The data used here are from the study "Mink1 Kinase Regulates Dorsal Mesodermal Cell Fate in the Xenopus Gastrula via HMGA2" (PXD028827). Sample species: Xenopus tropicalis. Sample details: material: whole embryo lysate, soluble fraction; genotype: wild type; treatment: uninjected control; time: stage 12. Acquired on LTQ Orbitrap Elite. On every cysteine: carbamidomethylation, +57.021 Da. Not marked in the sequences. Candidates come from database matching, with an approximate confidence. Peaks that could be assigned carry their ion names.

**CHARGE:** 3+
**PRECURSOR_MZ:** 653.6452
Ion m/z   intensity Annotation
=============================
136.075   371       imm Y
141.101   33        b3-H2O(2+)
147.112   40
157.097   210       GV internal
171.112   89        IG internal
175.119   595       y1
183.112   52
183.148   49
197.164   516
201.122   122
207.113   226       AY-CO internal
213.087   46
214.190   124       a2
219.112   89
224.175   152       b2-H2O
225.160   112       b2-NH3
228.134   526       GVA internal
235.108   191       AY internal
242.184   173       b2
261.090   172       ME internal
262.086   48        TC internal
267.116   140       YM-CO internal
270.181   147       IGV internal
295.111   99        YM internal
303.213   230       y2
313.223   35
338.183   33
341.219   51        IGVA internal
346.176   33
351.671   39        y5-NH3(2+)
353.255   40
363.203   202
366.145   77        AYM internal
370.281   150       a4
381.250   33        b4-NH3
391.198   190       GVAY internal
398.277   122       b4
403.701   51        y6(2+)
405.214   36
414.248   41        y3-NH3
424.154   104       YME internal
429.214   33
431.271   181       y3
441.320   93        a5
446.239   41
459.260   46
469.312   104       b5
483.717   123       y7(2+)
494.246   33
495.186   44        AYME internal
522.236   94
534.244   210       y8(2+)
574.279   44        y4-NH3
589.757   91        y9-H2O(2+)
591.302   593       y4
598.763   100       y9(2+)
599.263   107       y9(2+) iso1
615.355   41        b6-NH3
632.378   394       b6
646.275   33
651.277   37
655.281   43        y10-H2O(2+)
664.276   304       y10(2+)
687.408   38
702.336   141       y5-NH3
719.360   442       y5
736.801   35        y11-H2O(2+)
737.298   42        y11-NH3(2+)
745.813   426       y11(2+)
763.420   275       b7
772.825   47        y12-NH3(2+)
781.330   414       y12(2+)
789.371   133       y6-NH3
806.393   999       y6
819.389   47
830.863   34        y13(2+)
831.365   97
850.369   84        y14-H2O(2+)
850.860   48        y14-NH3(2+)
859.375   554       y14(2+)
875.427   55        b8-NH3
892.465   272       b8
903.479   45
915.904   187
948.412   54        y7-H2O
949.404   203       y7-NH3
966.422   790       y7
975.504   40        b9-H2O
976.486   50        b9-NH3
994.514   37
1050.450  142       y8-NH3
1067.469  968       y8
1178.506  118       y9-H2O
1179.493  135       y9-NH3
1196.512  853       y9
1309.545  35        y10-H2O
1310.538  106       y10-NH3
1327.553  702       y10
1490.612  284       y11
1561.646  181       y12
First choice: KIGVAYMETCSQCQKR 99%
Modifications: only the fixed ones; Chemical formula: C80H135N25O26S3; Calculated monoisotopic mass: 1957.9172 Da; Mass error: -1.8 ppm; Explained intensity: 88%; Precursor neutral mass: 1957.914 Da; Order not fixed by the main ion series: K1-I2